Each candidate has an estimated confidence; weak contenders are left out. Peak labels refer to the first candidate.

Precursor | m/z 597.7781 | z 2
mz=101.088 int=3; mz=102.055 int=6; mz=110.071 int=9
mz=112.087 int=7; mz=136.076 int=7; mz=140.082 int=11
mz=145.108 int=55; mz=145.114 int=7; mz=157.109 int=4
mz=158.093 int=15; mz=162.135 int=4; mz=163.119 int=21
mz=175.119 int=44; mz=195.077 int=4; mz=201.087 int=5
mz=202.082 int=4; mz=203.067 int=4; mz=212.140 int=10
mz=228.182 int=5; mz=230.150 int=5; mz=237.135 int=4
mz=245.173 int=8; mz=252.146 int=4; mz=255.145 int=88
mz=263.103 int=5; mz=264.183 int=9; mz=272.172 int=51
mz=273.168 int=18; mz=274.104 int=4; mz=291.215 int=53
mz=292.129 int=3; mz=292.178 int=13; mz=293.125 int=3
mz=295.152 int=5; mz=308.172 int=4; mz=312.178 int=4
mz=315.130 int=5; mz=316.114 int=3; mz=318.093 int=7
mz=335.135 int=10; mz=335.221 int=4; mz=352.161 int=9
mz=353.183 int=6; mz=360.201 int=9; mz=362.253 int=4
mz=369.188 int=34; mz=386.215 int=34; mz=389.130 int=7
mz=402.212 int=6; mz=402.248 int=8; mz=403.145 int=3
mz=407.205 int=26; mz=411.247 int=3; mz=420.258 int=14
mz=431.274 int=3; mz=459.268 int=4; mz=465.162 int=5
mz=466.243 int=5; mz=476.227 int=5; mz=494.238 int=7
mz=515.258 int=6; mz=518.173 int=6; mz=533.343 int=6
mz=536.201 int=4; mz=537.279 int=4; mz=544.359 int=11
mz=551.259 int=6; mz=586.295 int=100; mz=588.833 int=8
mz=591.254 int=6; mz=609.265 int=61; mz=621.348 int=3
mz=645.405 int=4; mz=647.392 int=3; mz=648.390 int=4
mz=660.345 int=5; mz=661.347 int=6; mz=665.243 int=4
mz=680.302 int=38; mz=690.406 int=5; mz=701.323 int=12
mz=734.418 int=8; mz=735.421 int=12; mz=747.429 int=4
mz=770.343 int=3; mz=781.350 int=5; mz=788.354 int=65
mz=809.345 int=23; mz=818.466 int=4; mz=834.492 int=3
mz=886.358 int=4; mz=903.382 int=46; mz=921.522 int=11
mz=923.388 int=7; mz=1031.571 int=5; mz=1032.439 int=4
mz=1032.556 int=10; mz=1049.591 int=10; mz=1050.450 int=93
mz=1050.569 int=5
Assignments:
  102.06 Imm-E
  112.09 Imm-R-NH3
  145.11 cleaved tag
  157.11 y1-H2O
  158.09 y1-NH3
  175.12 y1
  201.09 AE internal
  203.07 DS internal
  255.15 y2-NH3
  264.18 a1
  272.17 y2
  274.10 SDA internal
  292.18 b1
  315.13 AEN internal
  316.11 DAE internal
  318.09 DSD internal
  369.19 y3-NH3
  386.22 y3
  389.13 DSDA internal
  403.15 SDAE internal
  407.21 b2
  466.24 a3
  476.23 b3-H2O
  494.24 b3
  515.26 y4
  586.30 y5
  591.25 b4-H2O
  609.27 b4
  680.30 b5
  701.32 y6
  770.34 y7-H2O
  781.35 a6
  788.35 y7
  809.35 b6
  886.36 y8-NH3
  903.38 y8
  923.39 b7
Rank 1: (+144.10)-FDSDAENPR
How sure: confident, 99%
Other candidates: none
Modifications: an iTRAQ 4-plex tag on the N-terminus
Bonds covered: 8 of 8
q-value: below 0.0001
Observed mass: 1193.542 Da
Order not shown by the fragments: none

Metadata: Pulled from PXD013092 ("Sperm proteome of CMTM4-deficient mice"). Source organism: Mus musculus. Conditions of this sample: material: sperm; itraq mix: Cmtm4 knockout and wild type. Proteolysis was carried out with trypsin. Which instrument? Q Exactive.